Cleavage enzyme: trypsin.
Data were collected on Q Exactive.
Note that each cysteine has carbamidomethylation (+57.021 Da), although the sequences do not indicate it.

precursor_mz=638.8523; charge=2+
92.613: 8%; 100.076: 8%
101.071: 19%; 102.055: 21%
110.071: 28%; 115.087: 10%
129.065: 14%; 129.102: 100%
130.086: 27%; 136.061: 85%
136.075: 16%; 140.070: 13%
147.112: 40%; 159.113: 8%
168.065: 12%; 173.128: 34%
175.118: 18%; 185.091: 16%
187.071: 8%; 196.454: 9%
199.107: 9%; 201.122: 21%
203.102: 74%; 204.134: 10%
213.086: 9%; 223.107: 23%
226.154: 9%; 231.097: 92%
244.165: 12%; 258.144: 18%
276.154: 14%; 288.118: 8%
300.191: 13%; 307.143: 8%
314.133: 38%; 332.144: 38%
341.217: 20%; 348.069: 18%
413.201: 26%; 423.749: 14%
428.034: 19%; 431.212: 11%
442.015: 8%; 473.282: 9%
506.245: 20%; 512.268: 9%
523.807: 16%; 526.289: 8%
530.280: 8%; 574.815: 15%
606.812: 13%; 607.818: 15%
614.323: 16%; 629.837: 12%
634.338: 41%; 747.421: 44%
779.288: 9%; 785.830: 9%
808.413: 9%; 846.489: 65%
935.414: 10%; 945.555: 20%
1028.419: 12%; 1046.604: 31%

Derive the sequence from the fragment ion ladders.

Charge 2+ and m/z 638.8523 put the neutral mass of the precursor at 1275.690 Da.

Series: y; read from: C-terminus; start: water plus a proton (19.018):
y1 147.112: +128.094 = K
y2 276.154: +129.042 = E
y4 506.245: +230.091 = a gap, perhaps E + T, or M + V
y5 634.338: +128.093 = K
y6 747.421: +113.083 = L/I
y7 846.489: +99.068 = V
y8 945.555: +99.066 = V
y9 1046.604: +101.049 = T
Last y ion to whole peptide (MH+): 230.09 = a gap, perhaps E + T, or M + V

From the N-terminus, the b series, with one proton (1.007) as its origin:
b2 231.097: +230.090 = a gap, perhaps E + T, or M + V
b3 332.144: +101.047 = T
b4 431.212: +99.068 = V
b5 530.280: +99.068 = V

Combined: [gap 230.090]TVVLK[gap 230.091]EK. These steps give only the mass of each gap. I and L are not distinguished.

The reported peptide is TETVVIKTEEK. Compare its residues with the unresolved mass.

230.090: TE, 230.090 by calculation
230.091: TE, 230.090 by calculation
Whole peptide: calculated 1275.692 Da, measured 1275.690.

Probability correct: 99%
Peak annotations:
102.055	imm. E
129.102	y1-H2O
130.086	y1-NH3
147.112	y1
173.128	int(TV-CO)
201.122	int(TV)
203.102	a2
213.086	b2-H2O
231.097	b2
258.144	y2-H2O
276.154	y2
300.191	int(TVV)
314.133	b3-H2O
332.144	b3
413.201	b4-H2O
423.749	y7²⁺
431.212	b4
473.282	y8²⁺
506.245	y4
512.268	b5-H2O
523.807	y9²⁺
530.280	b5
634.338	y5
747.421	y6
846.489	y7
945.555	y8
1046.604	y9